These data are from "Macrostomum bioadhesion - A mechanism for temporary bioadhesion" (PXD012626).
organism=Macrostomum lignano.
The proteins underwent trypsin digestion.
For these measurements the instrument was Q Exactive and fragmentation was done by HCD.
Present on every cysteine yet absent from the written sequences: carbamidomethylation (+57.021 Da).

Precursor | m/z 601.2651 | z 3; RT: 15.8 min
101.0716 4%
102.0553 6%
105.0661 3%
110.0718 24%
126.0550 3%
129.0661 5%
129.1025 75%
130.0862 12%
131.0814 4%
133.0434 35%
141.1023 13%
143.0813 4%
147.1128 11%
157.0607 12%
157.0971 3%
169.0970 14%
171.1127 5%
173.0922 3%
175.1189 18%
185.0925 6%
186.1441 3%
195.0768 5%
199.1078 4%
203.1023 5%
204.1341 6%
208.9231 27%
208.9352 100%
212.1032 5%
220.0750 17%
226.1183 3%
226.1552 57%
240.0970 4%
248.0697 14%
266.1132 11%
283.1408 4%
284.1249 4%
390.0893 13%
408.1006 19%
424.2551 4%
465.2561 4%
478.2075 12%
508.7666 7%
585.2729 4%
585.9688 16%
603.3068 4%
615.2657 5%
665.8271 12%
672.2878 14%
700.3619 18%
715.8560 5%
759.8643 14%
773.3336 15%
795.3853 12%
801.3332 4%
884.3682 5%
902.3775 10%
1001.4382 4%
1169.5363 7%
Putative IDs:
1) CSCPKPAVETGHCNGK [0.99]
Calculated monoisotopic mass: 1800.7706 Da | Explained intensity: 42% | Cleavages seen: 11 of 15 | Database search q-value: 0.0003 | Residues the ladder does not order: C1-S2, P4-K5, P6-A7, C13-N14
Interpreted peaks:
101.0716 4% [n/a]
102.0553 6% [E immonium]
105.0661 3% [n/a]
110.0718 24% [H immonium]
126.0550 3% [n/a]
129.0661 5% [n/a]
129.1025 75% [y1-H2O]
130.0862 12% [y1-NH3]
131.0814 4% [n/a]
133.0434 35% [a1]
141.1023 13% [n/a]
143.0813 4% [n/a]
147.1128 11% [y1]
157.0607 12% [n/a]
157.0971 3% [n/a]
169.0970 14% [n/a]
171.1127 5% [n/a]
173.0922 3% [n/a]
175.1189 18% [n/a]
185.0925 6% [n/a]
186.1441 3% [n/a]
195.0768 5% [n/a]
199.1078 4% [n/a]
203.1023 5% [n/a]
204.1341 6% [y2]
208.9231 27% [n/a]
208.9352 100% [n/a]
212.1032 5% [n/a]
220.0750 17% [a2]
226.1183 3% [n/a]
226.1552 57% [n/a]
240.0970 4% [n/a]
248.0697 14% [b2]
266.1132 11% [n/a]
283.1408 4% [n/a]
284.1249 4% [n/a]
390.0893 13% [b3-H2O]
408.1006 19% [b3]
424.2551 4% [n/a]
465.2561 4% [n/a]
478.2075 12% [y4]
508.7666 7% [n/a]
585.2729 4% [y11++]
585.9688 16% [n/a]
603.3068 4% [n/a]
615.2657 5% [y5]
665.8271 12% [n/a]
672.2878 14% [y6]
700.3619 18% [n/a]
715.8560 5% [n/a]
759.8643 14% [n/a]
773.3336 15% [y7]
795.3853 12% [n/a]
801.3332 4% [b7]
884.3682 5% [y8-H2O]
902.3775 10% [y8]
1001.4382 4% [y9]
1169.5363 7% [y11]